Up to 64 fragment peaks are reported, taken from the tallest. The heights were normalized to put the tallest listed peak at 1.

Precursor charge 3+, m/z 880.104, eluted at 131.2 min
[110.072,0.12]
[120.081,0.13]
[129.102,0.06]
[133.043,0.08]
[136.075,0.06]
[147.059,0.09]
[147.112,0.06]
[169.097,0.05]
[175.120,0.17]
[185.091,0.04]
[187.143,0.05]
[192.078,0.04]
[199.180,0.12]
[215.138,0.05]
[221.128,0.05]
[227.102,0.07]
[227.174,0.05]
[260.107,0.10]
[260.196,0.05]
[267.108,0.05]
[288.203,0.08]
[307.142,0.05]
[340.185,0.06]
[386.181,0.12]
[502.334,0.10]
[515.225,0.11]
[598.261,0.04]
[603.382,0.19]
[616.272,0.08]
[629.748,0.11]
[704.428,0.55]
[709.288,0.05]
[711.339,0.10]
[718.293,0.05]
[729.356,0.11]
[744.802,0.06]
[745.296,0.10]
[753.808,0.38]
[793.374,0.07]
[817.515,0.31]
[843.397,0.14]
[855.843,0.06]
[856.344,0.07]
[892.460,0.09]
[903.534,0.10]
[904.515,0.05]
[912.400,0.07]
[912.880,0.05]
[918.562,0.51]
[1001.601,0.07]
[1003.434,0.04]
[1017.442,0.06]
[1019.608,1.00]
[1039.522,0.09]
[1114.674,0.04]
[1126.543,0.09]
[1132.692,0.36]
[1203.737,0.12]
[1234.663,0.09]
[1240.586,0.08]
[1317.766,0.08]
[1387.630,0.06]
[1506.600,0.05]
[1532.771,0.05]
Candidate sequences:
1. TFHETLNC[Propionamide]C[Carbamidomethyl]GSNALTTLTTTILR, probability 90%
Calculated monoisotopic mass: 2637.2891 Da | Explained intensity: 75% | Bond coverage: 17 of 22 | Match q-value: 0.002 | Neutral mass: 2637.290 Da
Annotated peaks: 1019.61 [y9], 704.43 [y6], 918.56 [y8], 753.81 [b13++], 1132.69 [y10], 817.52 [y7], 603.38 [y5], 175.12 [y1], 843.40 [b7], 120.08 [imm F], 386.18 [b3], 199.18 [internal IL-CO], 1203.74 [y11], 110.07 [imm H], 515.23 [b4], 729.36 [b6], 502.33 [y4], 711.34 [b6-H2O], 745.30 [b13-NH3++], 616.27 [b5], 1317.77 [y12], 133.04 [imm C(cam)], 288.20 [y2], 1001.60 [y9-H2O], 1017.44 [b8], 744.80 [b13-H2O++], 215.14 [internal TL], 1506.60 [b13], 709.29 [b12-H2O++], 221.13 [a2], 267.11 [internal HE], 187.14 [internal TL-CO], 227.17 [internal IL], 718.29 [b12++], 1114.67 [y10-H2O], 598.26 [b5-H2O]

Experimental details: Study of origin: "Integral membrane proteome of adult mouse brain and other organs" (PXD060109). The origin of the sample is Mus musculus. Sample conditions: genotype: wild type; material: bladder; extract: integral membrane fraction (carbonate-extracted); time: adult. Proteins were digested with trypsin.